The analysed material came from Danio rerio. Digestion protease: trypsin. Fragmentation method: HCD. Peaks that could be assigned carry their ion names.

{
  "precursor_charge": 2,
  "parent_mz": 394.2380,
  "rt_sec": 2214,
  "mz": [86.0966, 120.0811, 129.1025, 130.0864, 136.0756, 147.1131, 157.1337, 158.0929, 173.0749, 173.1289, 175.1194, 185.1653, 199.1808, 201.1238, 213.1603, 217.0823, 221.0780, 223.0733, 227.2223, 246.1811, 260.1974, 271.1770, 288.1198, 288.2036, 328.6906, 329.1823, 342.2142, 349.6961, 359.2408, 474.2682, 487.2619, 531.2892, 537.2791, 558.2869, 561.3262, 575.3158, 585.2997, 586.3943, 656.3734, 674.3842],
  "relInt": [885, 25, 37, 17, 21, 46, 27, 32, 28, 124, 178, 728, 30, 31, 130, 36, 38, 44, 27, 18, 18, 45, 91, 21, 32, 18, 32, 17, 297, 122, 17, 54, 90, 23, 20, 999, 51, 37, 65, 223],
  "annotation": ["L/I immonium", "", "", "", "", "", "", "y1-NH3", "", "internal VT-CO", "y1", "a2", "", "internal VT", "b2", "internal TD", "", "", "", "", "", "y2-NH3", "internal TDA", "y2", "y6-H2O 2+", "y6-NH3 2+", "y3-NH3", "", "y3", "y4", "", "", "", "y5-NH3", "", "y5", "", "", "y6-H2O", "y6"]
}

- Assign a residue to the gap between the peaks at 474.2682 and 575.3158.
  The peaks are 101.0476 apart, matching threonine (T) with residue mass 101.0477.

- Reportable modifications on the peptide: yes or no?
  Negative.

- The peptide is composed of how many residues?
  Number of residues: 7.

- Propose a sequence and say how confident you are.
  LVTDAIR
Reliability: 95%
Close rivals: -

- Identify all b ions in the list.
  b2.